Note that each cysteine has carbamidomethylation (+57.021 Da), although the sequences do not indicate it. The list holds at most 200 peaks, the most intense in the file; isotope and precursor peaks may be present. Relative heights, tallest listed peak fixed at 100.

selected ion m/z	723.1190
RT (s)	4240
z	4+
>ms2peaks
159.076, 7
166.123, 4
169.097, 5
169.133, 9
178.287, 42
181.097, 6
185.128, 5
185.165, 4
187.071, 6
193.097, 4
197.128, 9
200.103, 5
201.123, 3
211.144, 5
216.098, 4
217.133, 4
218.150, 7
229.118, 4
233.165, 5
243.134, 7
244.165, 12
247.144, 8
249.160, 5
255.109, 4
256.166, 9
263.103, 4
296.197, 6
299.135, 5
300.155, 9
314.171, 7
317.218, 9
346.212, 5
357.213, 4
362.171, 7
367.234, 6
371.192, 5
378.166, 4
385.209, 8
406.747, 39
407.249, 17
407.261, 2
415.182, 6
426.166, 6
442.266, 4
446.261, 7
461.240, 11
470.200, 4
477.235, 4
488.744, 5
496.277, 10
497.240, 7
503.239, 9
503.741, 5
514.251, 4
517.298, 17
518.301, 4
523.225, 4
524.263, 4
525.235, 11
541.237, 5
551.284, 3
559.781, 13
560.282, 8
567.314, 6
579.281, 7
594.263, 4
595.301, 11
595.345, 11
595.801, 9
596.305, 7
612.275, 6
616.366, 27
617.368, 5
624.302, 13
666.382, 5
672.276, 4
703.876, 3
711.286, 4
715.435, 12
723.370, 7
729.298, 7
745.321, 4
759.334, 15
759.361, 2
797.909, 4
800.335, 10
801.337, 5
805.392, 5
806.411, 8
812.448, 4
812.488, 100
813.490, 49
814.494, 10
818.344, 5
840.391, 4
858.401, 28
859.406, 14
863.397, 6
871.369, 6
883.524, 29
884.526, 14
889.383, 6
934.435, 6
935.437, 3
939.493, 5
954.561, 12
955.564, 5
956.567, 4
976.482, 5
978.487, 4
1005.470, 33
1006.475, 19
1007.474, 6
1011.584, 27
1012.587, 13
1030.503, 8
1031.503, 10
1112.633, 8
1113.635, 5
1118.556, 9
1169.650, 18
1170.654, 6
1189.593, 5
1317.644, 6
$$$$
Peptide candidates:
- AALEGADMVFIAAGMGGGTGTGAAPVVAEVAK (0.99)
PTMs: none
Mass error: +2.0 ppm
Share of listed intensity explained: 63%
Bond coverage: 20 of 31
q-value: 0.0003
Protein's organism: Escherichia coli
Measured neutral mass: 2888.447 Da
Order not shown by the fragments: A1-L3, G5-M8, A13-G14, M15-T19, A31-K32
Fragment assignments: 812.488 [y8] | 813.490 [y8+i] | 406.747 [y8²⁺] | 1005.470 [b10] | 883.524 [y9] | 858.401 [b9] | 616.366 [y6] | 1011.584 [y11] | 1006.475 [b10+i] | 1169.650 [y13] | 517.298 [y5] | 407.249 [y8²⁺+i] | 759.334 [b8] | 859.406 [b9+i] | 884.526 [y9+i] | 1012.587 [y11+i] | 715.435 [y7] | 954.561 [y10] | 595.345 [int PVVAEV] | 814.494 [y8+2i] | 496.277 [int PVVAE] | 1118.556 [b11] | 300.155 [int LEG] | 317.218 [y3] | 256.166 [b3] | 169.133 [int PV-CO] | 197.128 [int PV] | 385.209 [b4] | 1112.633 [y12] | 247.144 [int VF] | 806.411 [y19-H2O²⁺] | 446.261 [y4] | 159.076 [int GT] | 243.134 [int LE] | 218.150 [y2] | 314.171 [int ALE] | 1317.644 [b14] | 296.197 [int PVV] | 187.071 [int EG] | 367.234 [int APVV] | 1007.474 [b10+2i] | 1170.654 [y13+i] | 1189.593 [b12] | 617.368 [y6+i] | 1113.635 [y12+i] | 185.128 [int AL] | 200.103 [int AAG] | 169.097 [int AP] | 371.192 [int ALEG] | 955.564 [y10+i] | 216.098 [int GGT] | 357.213 [a4] | 442.266 [y9²⁺] | 518.301 [y5+i] | 229.118 [int EV] | 840.391 [b9-H2O] | 956.567 [y10+2i] | 201.123 [y2-NH3]

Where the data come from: Biological source: Escherichia coli. Sample conditions: run type: fraction series; strain: K12; material: affinity pull-down eluate from cell lysate; genotype: SPA-tagged nusG; treatment: anti-FLAG pull-down, bait NusG; extract: sulfo-SDA crosslinked tryptic peptides, peptide size exclusion fraction; fraction: SEC fraction 07. Enzymatic digestion was performed using trypsin. The measurements were made on Orbitrap Fusion Lumos.